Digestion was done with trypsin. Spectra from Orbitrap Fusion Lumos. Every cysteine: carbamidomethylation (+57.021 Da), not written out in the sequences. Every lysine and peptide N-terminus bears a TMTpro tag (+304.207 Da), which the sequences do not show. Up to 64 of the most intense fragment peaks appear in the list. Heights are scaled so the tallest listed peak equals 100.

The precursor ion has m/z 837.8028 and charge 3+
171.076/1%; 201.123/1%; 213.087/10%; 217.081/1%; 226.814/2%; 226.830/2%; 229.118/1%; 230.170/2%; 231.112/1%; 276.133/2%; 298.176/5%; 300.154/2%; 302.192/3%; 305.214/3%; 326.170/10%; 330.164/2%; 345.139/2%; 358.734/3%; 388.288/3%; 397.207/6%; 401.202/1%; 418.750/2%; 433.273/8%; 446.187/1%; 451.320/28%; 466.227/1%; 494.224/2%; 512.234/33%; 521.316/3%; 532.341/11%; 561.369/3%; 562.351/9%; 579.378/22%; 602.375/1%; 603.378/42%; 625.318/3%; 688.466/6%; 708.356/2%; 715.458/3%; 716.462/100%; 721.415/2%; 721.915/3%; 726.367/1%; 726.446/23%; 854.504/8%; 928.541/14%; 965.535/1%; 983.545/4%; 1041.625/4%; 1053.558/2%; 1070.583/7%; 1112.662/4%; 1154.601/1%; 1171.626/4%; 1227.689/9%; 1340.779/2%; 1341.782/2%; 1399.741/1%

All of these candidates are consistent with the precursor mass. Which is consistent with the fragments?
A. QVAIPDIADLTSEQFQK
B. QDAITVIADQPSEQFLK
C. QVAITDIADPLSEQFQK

Answer: A

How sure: very high
Annotated peaks:
451.320  y1 +K
579.378  y2 +Q
726.446  y3 +F
854.504  y4 +Q
983.545  y5 +E
1070.583  y6 +S
1171.626  y7 +T
1399.741  y9 +DL
433.273  b1 +Q
532.341  b2 +V
603.378  b3 +A
716.462  b4 +I
928.541  b6 +PD
1041.625  b7 +I
1112.662  b8 +A
1227.689  b9 +D
1340.779  b10 +L
561.369  y2-H2O
562.351  y2-NH3
965.535  y5-H2O
1053.558  y6-NH3
1154.601  y7-NH3
688.466  a4
201.123  DI-CO internal
213.087  PD internal
217.081  SE internal
229.118  DI internal
276.133  QF internal
300.154  DIA internal
326.170  IPD internal
330.164  DLT internal
345.139  SEQ internal
397.207  AIPD internal
401.202  ADLT internal
446.187  TSEQ internal
512.234  PDIAD internal
625.318  PDIADL internal
305.214  cleaved tag
1341.782  b10+i